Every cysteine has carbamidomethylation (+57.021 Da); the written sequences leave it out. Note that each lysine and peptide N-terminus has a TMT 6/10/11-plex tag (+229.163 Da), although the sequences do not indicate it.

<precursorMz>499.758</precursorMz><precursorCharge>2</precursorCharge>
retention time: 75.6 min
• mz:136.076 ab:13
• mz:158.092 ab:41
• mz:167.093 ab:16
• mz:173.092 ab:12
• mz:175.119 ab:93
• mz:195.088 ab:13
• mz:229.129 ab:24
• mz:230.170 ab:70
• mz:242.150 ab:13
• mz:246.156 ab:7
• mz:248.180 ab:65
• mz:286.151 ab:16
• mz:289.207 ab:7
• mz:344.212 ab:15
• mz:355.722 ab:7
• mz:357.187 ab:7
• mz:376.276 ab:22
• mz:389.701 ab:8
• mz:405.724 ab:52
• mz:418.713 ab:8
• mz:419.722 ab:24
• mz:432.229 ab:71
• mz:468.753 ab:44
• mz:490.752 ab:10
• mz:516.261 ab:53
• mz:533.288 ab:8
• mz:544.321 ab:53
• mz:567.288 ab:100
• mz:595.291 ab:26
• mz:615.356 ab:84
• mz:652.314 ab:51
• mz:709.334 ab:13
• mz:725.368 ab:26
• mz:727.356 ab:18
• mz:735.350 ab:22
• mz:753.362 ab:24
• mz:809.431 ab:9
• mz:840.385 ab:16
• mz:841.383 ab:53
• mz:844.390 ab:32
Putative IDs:
- SDYGTAR (prob. 98%)
Formula: C39[13C]4H68N11[15N]O15 | Calculated monoisotopic mass: 997.5032 Da | Backbone bonds with an ion: 5 of 6 | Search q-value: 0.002 | From protein: Catenin delta-1 (CTNND1, O60716) | Protein positions: 300-306 | Protein's organism: Homo sapiens | Measured neutral mass: 997.501 Da | Order not fixed by the main ion series: S1-D2
Peak assignments: y1 = 175.119, y2 = 246.156, y5 = 567.288, b2 = 432.229, b3 = 595.291, b4 = 652.314, b5 = 753.362, y1-NH3 = 158.092, y2-NH3 = 229.129, b5-H2O = 735.350, a1 = 289.207, a5 = 725.368, prec-H2O++ = 490.752, imm(Y) = 136.076, tag ion = 230.170

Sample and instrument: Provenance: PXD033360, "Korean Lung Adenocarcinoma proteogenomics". Species: Homo sapiens. The sample: material: lung tissue; clinical group: never-smoker lung adenocarcinoma without EGFR or ALK alteration; extract: tryptic peptides, high-pH reversed-phase fraction, global proteome; fraction: 17. The sample was digested using trypsin. Spectra were recorded on Q Exactive using HCD fragmentation.